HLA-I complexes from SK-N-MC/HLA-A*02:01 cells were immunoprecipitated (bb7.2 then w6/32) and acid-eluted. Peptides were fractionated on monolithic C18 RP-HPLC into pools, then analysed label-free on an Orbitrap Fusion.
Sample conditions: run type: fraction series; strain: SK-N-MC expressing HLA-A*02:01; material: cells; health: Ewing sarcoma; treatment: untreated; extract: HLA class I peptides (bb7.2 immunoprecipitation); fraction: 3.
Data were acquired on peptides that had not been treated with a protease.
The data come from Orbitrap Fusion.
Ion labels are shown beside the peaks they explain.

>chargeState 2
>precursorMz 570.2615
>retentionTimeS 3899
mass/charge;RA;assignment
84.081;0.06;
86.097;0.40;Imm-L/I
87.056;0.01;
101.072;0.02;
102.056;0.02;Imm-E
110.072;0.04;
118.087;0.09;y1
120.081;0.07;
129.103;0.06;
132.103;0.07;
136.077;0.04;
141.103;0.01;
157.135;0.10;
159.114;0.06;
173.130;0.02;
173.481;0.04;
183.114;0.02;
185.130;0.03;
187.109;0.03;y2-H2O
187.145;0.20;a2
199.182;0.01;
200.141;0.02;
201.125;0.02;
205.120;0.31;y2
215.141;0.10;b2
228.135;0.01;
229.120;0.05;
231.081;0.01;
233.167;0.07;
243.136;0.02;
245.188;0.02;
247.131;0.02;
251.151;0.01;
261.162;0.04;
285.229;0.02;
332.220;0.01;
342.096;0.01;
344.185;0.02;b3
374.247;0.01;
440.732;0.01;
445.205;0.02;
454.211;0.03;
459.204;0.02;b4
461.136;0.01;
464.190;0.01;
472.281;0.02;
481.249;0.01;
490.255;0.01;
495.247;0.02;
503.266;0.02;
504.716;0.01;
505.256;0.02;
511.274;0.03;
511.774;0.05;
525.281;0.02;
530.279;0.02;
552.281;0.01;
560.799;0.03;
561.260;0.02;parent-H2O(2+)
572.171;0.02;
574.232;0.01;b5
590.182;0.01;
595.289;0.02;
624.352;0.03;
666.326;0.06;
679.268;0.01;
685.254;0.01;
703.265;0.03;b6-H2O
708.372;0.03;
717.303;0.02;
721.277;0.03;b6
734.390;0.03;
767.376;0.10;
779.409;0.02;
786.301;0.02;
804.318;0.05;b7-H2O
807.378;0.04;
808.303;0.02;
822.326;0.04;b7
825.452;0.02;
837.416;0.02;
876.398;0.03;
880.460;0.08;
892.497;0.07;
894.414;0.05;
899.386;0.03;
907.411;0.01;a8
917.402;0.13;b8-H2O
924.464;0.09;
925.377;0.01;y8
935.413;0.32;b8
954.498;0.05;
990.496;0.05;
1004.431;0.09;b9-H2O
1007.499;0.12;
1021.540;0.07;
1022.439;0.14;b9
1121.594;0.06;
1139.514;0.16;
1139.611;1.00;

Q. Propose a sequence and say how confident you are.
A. TLEDDM(+15.99)TISV
Conf.: 99%
Competing matches: none
Apparently also in the isolation window: FLITGGGKGSGF [z=2] - b2 261.16, b3 374.25, y6 552.28, y8 666.33, y9 767.38, y10 880.46